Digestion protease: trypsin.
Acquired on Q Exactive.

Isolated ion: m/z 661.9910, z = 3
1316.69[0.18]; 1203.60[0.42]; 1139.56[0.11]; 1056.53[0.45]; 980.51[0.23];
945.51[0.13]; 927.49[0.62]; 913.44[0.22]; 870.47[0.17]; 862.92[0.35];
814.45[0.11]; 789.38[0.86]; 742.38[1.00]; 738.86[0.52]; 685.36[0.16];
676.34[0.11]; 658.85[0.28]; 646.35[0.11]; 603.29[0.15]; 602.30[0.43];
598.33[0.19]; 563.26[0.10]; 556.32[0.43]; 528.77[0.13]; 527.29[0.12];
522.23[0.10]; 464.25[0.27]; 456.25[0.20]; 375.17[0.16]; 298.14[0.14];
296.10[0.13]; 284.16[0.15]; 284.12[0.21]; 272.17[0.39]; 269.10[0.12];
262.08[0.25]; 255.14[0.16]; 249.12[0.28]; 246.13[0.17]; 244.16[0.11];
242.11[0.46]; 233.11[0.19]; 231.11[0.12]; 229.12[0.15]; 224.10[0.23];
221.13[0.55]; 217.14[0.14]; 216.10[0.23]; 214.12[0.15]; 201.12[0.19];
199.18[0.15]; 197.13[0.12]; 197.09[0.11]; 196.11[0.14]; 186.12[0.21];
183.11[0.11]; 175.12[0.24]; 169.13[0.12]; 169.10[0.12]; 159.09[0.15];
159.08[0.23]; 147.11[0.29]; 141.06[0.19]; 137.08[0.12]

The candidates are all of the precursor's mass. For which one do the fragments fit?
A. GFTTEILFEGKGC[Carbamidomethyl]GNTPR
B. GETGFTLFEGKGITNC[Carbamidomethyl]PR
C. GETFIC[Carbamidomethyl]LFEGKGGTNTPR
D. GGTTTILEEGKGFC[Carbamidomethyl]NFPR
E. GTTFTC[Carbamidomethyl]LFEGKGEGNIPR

Final answer: E, GTTFTC[Carbamidomethyl]LFEGKGEGNIPR. For the b and y ions, the match counts are 3 for A, 3 for B, 2 for C, 3 for D and 19 for E.

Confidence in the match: 0.99
Annotated peaks: 742.38 -> y7, 789.38 -> y14^2, 927.49 -> y9, 221.13 -> TF-28 internal, 738.86 -> y13^2, 242.11 -> b3-18, 1056.53 -> y10, 602.30 -> y11^2, 556.32 -> y5, 1203.60 -> y11, 272.17 -> y2, 862.92 -> y15^2, 249.12 -> TF internal, 658.85 -> y12^2, 464.25 -> y9^2, 262.08 -> TC[Carbamidomethyl] internal, 175.12 -> y1, 159.08 -> b2, 913.44 -> y16^2, 186.12 -> GK internal, 141.06 -> b2-18, 1316.69 -> y12, 870.47 -> y8, 685.36 -> y6, 255.14 -> y2-17, 375.17 -> TC[Carbamidomethyl]L internal, 528.77 -> y10^2, 231.11 -> TF-18 internal, 522.23 -> FTC[Carbamidomethyl]L internal